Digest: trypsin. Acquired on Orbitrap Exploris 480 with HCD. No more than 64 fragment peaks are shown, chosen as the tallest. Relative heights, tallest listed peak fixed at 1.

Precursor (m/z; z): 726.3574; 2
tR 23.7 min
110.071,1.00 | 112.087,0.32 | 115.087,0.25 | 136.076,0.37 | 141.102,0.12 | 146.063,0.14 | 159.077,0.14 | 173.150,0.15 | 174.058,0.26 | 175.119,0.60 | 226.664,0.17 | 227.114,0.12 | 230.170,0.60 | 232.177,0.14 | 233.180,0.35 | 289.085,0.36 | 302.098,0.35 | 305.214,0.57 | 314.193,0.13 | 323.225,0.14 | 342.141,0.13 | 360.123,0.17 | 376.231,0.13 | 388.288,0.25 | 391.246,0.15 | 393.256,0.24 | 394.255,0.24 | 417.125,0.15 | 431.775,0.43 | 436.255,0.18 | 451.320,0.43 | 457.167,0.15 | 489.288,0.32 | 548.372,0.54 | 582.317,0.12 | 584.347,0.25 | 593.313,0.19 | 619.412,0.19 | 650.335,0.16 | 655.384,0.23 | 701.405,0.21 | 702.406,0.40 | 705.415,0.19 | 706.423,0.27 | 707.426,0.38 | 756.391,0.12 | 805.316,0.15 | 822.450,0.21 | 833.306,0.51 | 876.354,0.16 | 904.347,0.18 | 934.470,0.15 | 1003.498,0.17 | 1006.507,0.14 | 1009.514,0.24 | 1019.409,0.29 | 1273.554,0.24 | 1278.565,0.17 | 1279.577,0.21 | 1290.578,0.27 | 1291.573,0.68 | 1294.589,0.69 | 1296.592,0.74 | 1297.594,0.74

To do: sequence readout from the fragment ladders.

Precursor m/z 726.3574, charge 2+, neutral mass 1450.700 Da.

For the y series, read from the C-terminus and start from water plus a proton (19.018):
y1 451.320: +432.302 = K(+304.21)
y2 548.372: +97.052 = P
y3 619.412: +71.040 = A
What is left from the last y ion to MH+: 832.30 = an unresolved gap

b series | from N-terminus | start H+ (1.007):
b1 174.058: +173.051 = M with the terminal +42.01
b2 289.085: +115.027 = D
b3 360.123: +71.038 = A
b(n) 833.306: +473.183 = an unresolved gap
b(n) 904.347: +71.041 = A
(MH+ - H2O) less the final b ion: 529.35 = a gap that fits K(+304.21) + P (order open)

From these steps alone: (ac)-MDA<473.183>APK(tmtpro).

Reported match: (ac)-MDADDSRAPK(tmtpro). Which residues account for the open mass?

473.183 Da is DDSR, whose residues add up to 473.187.
Whole peptide: calculated 1450.705 Da, measured 1450.700.

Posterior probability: 99%
Fragment annotation:
451.32 → y1
548.37 → y2
619.41 → y3
431.78 → y5++
489.29 → y6++
582.32 → y8++
174.06 → b1
289.09 → b2
360.12 → b3
833.31 → b7
904.35 → b8
146.06 → a1
805.32 → a7
876.35 → a8
112.09 → R-NH3 immonium
305.21 → whole tag